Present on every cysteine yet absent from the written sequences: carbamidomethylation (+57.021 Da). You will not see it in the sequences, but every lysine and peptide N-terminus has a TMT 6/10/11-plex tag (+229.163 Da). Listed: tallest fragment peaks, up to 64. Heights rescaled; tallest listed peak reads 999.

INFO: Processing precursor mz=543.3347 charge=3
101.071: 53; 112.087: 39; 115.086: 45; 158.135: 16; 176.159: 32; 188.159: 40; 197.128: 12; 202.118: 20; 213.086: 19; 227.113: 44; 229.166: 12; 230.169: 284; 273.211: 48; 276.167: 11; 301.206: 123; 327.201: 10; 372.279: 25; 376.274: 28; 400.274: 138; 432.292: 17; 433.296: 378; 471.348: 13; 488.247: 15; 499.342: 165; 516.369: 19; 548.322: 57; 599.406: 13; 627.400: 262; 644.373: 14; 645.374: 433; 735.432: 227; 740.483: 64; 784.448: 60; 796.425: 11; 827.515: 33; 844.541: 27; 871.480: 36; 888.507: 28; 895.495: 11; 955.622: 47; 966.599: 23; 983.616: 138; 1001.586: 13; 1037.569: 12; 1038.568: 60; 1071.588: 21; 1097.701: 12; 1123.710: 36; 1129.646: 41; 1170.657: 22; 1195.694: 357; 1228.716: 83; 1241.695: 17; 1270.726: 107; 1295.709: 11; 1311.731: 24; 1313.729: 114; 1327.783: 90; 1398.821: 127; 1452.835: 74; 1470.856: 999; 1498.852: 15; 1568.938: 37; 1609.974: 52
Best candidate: AVVQISRPDGK
Probability: 99%
Elemental formula: C66[13C]8H128N18[15N]2O20; Monoisotopic mass: 1626.9823 Da; Precursor error: -0.0 ppm; From protein: Laminin subunit beta-1 (NEMVEDRAFT_v1g187372, A7S9X8); Residues: 608-618; Neutral mass: 1626.982 Da
Ions assigned:
101.071: 53 "imm(Q)"; 112.087: 39 "imm(R-NH3)"; 115.086: 45 "?"; 158.135: 16 "?"; 176.159: 32 "?"; 188.159: 40 "?"; 197.128: 12 "?"; 202.118: 20 "?"; 213.086: 19 "internal PD"; 227.113: 44 "?"; 229.166: 12 "?"; 230.169: 284 "whole tag"; 273.211: 48 "a_1"; 276.167: 11 "?"; 301.206: 123 "b_1"; 327.201: 10 "internal VVQ"; 372.279: 25 "a_2"; 376.274: 28 "y_1"; 400.274: 138 "b_2"; 432.292: 17 "?"; 433.296: 378 "y_2"; 471.348: 13 "a_3"; 488.247: 15 "?"; 499.342: 165 "b_3"; 516.369: 19 "?"; 548.322: 57 "y_3"; 599.406: 13 "a_4"; 627.400: 262 "b_4"; 644.373: 14 "?"; 645.374: 433 "y_4"; 735.432: 227 "?"; 740.483: 64 "b_5"; 784.448: 60 "y_5-NH3"; 796.425: 11 "?"; 827.515: 33 "b_6"; 844.541: 27 "?"; 871.480: 36 "y_6-NH3"; 888.507: 28 "y_6"; 895.495: 11 "?"; 955.622: 47 "a_7"; 966.599: 23 "?"; 983.616: 138 "b_7"; 1001.586: 13 "y_7"; 1037.569: 12 "?"; 1038.568: 60 "?"; 1071.588: 21 "?"; 1097.701: 12 "?"; 1123.710: 36 "?"; 1129.646: 41 "y_8"; 1170.657: 22 "?"; 1195.694: 357 "b_9"; 1228.716: 83 "y_9"; 1241.695: 17 "?"; 1270.726: 107 "?"; 1295.709: 11 "?"; 1311.731: 24 "?"; 1313.729: 114 "?"; 1327.783: 90 "y_10"; 1398.821: 127 "?"; 1452.835: 74 "?"; 1470.856: 999 "?"; 1498.852: 15 "?"; 1568.938: 37 "?"; 1609.974: 52 "?"

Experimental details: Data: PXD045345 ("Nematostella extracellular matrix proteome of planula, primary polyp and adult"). The material is from Nematostella vectensis. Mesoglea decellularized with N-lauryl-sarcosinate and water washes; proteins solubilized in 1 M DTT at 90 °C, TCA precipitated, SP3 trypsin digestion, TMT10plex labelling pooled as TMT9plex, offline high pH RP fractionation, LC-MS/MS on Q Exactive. Recorded for this sample: material: decellularized mesoglea (extracellular matrix). The digestion used trypsin. Spectrometer: Q Exactive.